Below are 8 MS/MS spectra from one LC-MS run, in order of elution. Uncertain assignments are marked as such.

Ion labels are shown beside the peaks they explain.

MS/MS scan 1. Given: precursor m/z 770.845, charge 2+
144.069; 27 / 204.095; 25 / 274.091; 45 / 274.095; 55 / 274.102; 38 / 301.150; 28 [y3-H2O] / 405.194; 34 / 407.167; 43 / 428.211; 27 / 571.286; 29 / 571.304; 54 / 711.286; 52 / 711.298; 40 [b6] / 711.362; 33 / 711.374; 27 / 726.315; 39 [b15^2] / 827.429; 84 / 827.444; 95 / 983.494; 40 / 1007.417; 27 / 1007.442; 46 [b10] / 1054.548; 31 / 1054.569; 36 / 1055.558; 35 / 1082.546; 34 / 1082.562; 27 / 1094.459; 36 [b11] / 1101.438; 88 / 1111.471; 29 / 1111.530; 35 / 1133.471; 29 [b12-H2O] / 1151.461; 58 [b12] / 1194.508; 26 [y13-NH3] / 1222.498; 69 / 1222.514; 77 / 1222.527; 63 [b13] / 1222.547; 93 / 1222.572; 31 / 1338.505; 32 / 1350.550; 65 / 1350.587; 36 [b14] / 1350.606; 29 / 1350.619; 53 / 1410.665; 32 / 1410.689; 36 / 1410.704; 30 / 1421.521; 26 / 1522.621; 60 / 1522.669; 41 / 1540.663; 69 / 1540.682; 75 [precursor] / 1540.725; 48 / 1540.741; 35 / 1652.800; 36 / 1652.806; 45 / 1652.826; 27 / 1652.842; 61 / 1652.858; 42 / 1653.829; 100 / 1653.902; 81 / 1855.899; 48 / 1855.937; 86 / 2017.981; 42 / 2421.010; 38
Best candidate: DTIDEHPGAASGAQTA, 90%
Intensity explained: 16%
Backbone bonds with an ion: 7 of 15
Protein's organism: Homo sapiens

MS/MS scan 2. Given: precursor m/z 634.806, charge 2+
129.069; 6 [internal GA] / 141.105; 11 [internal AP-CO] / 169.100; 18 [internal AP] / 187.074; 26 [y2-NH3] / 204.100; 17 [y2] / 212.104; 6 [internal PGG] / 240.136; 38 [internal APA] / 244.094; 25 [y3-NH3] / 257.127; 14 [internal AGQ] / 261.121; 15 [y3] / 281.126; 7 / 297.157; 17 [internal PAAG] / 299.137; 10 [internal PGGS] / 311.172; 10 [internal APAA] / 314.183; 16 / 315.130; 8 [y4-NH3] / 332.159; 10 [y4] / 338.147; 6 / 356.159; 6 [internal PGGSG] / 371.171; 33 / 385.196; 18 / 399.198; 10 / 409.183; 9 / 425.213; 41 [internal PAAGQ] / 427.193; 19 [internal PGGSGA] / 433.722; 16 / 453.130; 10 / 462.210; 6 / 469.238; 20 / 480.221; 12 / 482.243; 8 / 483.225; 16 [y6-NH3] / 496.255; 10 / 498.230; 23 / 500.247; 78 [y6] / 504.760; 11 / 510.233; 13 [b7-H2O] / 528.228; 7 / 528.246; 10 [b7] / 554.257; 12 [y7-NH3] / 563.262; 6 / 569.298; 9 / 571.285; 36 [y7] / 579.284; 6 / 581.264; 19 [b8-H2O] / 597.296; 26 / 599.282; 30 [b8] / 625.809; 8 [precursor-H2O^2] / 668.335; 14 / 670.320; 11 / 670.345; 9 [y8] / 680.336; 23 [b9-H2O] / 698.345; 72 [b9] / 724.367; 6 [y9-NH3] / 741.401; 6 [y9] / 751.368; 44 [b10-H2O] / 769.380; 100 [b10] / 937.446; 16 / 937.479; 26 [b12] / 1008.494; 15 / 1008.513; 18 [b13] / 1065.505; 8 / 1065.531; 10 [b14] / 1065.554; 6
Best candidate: TPGGSGAAVAPAAGQG, 90%
Intensity explained: 71%
Backbone bonds with an ion: 7 of 15
Protein's organism: Homo sapiens

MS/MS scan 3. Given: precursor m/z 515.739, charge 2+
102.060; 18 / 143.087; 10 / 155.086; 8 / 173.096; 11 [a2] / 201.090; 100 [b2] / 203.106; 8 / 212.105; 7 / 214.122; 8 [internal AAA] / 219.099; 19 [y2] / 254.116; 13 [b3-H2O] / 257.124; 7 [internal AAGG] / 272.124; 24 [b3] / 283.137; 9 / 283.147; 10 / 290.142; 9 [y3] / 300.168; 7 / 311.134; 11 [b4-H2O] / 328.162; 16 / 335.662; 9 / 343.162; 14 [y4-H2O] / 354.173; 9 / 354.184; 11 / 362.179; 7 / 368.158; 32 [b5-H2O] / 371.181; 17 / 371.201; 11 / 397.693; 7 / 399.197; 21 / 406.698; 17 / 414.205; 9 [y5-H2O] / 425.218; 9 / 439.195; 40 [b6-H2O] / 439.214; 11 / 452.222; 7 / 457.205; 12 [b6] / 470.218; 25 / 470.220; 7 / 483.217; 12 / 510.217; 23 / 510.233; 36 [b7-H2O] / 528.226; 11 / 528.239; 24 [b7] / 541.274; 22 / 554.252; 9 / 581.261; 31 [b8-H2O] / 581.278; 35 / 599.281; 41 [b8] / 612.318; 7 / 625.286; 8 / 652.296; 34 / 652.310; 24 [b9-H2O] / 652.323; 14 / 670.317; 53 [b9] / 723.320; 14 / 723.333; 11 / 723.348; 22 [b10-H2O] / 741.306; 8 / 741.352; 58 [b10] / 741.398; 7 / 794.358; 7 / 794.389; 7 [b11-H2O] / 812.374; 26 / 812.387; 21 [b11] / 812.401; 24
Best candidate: EAAGGAAAAAAEA, 99%
Intensity explained: 54%
Backbone bonds with an ion: 8 of 12
Protein's organism: Homo sapiens

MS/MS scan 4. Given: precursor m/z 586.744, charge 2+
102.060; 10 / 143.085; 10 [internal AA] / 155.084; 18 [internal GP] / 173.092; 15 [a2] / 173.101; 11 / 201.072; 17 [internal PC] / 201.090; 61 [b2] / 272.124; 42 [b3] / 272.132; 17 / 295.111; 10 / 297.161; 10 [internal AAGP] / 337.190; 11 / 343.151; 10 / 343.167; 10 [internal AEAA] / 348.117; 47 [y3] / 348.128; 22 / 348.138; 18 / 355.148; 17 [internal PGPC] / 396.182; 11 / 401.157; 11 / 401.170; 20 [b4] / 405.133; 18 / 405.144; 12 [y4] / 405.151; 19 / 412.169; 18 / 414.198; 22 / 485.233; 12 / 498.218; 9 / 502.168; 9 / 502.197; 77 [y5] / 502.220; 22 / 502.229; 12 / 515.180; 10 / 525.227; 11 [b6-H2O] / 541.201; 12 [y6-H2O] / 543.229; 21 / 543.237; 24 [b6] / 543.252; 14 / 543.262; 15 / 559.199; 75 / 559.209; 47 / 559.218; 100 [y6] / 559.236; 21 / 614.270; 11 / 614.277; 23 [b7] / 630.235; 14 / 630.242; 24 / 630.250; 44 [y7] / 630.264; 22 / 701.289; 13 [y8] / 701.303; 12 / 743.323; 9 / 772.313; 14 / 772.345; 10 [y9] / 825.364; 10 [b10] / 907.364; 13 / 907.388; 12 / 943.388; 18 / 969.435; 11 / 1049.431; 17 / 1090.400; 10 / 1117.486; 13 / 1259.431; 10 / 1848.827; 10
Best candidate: AEAEAAAGPGPCE, 99%
Intensity explained: 46%
Backbone bonds with an ion: 9 of 12
Protein's organism: Homo sapiens

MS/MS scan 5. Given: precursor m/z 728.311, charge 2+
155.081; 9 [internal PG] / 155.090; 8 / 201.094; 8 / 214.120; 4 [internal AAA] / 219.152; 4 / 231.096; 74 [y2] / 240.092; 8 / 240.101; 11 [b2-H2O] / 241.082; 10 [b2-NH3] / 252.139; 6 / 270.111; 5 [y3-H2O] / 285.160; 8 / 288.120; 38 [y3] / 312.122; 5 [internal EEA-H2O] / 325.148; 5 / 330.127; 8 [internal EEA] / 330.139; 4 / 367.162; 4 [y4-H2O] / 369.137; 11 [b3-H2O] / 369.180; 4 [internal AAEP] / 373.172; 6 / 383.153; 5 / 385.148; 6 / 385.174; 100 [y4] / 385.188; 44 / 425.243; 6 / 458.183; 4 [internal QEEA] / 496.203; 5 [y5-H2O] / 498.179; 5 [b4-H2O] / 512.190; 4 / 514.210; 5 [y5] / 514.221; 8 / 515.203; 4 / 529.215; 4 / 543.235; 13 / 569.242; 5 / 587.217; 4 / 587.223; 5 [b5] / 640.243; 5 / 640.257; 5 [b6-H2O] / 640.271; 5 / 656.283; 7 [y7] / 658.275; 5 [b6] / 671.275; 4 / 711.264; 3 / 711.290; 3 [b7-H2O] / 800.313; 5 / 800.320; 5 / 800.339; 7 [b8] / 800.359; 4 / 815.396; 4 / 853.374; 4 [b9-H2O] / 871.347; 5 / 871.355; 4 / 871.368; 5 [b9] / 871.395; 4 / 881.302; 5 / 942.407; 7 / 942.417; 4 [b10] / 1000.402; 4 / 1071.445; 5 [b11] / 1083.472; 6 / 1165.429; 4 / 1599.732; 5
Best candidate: EQEEAAAAAAEPGPD, 99%
Intensity explained: 60%
Backbone bonds with an ion: 8 of 14
Protein's organism: Homo sapiens

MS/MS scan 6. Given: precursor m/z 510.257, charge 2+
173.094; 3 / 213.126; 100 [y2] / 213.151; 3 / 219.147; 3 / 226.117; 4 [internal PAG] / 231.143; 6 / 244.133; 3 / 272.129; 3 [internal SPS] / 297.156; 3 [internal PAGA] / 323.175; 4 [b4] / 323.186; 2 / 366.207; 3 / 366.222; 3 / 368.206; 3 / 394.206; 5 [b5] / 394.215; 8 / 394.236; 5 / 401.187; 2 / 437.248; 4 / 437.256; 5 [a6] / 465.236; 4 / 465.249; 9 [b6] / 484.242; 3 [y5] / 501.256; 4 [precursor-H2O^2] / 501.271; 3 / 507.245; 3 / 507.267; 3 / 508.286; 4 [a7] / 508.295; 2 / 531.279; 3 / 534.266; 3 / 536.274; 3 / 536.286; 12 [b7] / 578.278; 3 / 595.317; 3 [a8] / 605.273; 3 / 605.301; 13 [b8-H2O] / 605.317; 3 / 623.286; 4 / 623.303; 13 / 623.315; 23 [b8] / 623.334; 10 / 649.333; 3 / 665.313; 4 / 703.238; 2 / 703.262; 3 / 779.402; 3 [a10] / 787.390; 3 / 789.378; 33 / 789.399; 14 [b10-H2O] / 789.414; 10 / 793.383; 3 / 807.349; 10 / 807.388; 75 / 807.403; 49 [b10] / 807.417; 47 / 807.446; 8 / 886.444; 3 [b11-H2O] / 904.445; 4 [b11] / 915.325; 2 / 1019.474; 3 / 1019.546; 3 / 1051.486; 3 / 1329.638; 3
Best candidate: PPAGAAASPSPP, 99%
Intensity explained: 45%
Backbone bonds with an ion: 7 of 11
Protein's organism: Homo sapiens

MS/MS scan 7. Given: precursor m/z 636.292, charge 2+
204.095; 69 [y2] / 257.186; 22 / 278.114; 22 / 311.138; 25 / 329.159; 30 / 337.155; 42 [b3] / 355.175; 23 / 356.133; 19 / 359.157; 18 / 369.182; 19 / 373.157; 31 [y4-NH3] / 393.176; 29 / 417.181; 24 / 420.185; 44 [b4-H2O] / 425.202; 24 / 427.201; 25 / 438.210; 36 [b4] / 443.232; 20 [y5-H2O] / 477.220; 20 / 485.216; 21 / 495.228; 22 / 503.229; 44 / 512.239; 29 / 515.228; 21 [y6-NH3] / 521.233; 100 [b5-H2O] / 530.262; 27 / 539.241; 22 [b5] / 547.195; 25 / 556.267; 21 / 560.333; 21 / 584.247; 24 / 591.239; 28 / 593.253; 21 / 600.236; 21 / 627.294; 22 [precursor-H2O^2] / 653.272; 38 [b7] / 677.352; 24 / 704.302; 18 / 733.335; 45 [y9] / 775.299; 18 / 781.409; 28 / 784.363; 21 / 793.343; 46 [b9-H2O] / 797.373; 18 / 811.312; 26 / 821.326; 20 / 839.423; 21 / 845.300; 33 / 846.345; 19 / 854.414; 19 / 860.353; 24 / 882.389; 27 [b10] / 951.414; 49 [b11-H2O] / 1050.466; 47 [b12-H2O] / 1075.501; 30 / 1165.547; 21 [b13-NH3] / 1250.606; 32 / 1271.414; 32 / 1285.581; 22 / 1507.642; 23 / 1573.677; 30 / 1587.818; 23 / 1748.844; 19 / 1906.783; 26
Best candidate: [Gln->pyro-Glu]-QPQTTGGSAASVNA, 90%
Intensity explained: 37%
Backbone bonds with an ion: 6 of 13
Protein's organism: Homo sapiens

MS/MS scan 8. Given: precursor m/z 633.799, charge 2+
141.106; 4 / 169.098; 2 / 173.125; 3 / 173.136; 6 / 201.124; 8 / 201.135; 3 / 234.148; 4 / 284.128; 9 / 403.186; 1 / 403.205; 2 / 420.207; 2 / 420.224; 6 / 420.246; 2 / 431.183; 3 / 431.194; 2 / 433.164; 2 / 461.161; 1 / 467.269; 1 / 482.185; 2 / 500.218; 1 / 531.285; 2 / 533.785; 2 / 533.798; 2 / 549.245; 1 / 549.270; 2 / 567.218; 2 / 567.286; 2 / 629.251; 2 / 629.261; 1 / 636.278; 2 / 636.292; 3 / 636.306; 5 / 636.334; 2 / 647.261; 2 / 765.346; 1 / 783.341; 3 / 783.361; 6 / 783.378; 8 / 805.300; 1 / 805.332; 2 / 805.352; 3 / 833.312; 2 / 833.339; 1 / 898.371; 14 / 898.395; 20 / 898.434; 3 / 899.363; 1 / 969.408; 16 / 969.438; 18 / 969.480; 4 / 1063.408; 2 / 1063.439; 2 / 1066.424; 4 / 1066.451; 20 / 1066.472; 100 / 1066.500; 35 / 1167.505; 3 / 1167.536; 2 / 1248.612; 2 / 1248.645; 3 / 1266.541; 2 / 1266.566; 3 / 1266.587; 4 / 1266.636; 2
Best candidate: no reliable match

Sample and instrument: The sample originates from Homo sapiens. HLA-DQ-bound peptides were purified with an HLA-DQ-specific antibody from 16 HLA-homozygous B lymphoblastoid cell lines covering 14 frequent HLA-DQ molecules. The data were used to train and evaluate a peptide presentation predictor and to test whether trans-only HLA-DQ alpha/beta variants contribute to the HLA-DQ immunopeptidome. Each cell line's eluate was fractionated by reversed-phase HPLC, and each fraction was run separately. Sample details: run type: fraction series; strain: IHW09090; material: HLA-homozygous B lymphoblastoid cells; medium: RPMI with 15% fetal bovine serum and sodium pyruvate; extract: HLA-DQ-bound peptides (SPVL3 antibody affinity eluate); fraction: RP-HPLC fraction 15. The analysis was done without digesting the sample with a protease. Data acquired on TripleTOF 5600.